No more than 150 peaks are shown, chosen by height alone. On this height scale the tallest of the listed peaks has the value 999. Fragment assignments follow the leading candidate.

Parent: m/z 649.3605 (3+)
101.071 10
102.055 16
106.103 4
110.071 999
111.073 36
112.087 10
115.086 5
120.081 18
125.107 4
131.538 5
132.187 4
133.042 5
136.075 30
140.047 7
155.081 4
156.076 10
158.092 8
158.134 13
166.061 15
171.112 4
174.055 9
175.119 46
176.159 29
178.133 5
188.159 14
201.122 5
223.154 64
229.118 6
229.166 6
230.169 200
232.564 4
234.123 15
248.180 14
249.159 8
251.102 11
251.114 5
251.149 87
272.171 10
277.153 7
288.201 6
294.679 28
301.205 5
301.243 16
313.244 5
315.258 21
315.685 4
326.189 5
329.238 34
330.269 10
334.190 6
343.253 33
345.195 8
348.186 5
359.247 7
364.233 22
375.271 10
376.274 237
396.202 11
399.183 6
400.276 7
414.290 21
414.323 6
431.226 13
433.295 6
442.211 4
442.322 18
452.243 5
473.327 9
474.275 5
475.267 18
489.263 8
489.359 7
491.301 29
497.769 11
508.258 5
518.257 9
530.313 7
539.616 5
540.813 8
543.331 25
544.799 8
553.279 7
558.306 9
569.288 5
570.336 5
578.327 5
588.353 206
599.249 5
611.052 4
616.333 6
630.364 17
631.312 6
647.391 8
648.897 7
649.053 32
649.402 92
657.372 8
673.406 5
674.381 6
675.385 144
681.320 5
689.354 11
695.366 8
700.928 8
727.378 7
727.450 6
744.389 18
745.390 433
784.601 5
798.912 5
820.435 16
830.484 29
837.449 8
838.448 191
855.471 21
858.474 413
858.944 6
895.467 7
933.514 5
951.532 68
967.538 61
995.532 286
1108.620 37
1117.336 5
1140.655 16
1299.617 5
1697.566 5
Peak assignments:
imm. E: 102.055
imm. H: 110.071
imm. H iso1: 111.073
imm. Y: 136.075
int(DL-CO): 201.122
int(LH-CO): 223.154
int(DL): 229.118
intact tag: 230.169
int(IY-CO): 249.159
int(YS): 251.102
int(LH): 251.149
int(IY): 277.153
y3(2+): 294.679
a1: 315.258
b1: 343.253
y1-NH3: 359.247
int(LHI): 364.233
y1: 376.274
b2: 414.290
y2-NH3: 474.275
b7-H2O(2+): 489.263
y2: 491.301
b3: 543.331
y7(2+): 544.799
y3: 588.353
b4: 630.364
y4-H2O: 657.372
y4: 675.385
b5-H2O: 727.378
b5: 745.390
y5-H2O: 820.435
a6: 830.484
y5: 838.448
b6: 858.474
y6-H2O: 933.514
y6: 951.532
a7: 967.538
b7: 995.532
b8: 1108.620
Assignment: (+229.16)-IAESDLHIYSPDK(+229.16)
P(correct): 99%
Modified residues: a TMT 6/10/11-plex tag on the N-terminus and a TMT 6/10/11-plex tag on K13; Precursor error: +1.8 ppm; Matched intensity: 81%; Backbone bonds with an ion: 12 of 12; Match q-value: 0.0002; Neutral mass: 1945.060 Da; Residues the ladder does not order: none

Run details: Source organism: Nematostella vectensis. Sample details: material: decellularized mesoglea (extracellular matrix). The proteins underwent trypsin digestion. Data were collected on Q Exactive.